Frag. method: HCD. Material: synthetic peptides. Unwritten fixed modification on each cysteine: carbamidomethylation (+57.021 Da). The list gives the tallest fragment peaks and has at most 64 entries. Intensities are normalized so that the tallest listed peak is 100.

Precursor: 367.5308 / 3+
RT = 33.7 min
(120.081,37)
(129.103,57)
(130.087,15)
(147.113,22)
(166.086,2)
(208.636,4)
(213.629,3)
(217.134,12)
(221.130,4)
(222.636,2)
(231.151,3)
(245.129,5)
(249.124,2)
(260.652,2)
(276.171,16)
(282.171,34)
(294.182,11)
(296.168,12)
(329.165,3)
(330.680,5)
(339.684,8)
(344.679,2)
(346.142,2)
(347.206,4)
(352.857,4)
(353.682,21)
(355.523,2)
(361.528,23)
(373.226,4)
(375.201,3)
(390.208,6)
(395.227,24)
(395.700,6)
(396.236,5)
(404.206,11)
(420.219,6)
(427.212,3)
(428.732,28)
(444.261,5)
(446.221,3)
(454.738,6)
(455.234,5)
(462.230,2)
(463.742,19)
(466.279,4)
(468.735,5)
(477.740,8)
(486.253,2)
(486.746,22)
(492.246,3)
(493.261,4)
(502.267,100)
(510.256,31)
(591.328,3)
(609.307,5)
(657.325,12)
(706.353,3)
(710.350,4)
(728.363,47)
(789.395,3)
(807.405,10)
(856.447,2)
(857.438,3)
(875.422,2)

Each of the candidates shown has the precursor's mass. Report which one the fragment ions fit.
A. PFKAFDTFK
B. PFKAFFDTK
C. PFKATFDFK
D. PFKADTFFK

Answer: A

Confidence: near certain, 99%
Peak annotations: 120.081 -> imm F, 129.103 -> y1-H2O, 130.087 -> y1-NH3, 147.113 -> y1, 213.629 -> b4-H2O++, 217.134 -> a2, 221.130 -> internal TF-CO, 222.636 -> b4++, 245.129 -> b2, 249.124 -> internal TF, 276.171 -> y2-H2O, 294.182 -> y2, 296.168 -> b5++, 329.165 -> y5++, 344.679 -> b6-H2O++, 347.206 -> internal FKA, 353.682 -> b6++, 361.528 -> prec-H2O+++, 373.226 -> b3, 395.227 -> y3, 404.206 -> b7++, 420.219 -> y7-NH3++, 428.732 -> y7++, 444.261 -> b4, 468.735 -> b8-H2O++, 477.740 -> b8++, 492.246 -> y4-H2O, 493.261 -> y8-H2O++, 502.267 -> y8++, 510.256 -> y4, 591.328 -> b5, 657.325 -> y5, 706.353 -> b6, 710.350 -> y6-H2O, 728.363 -> y6, 789.395 -> b7-H2O, 807.405 -> b7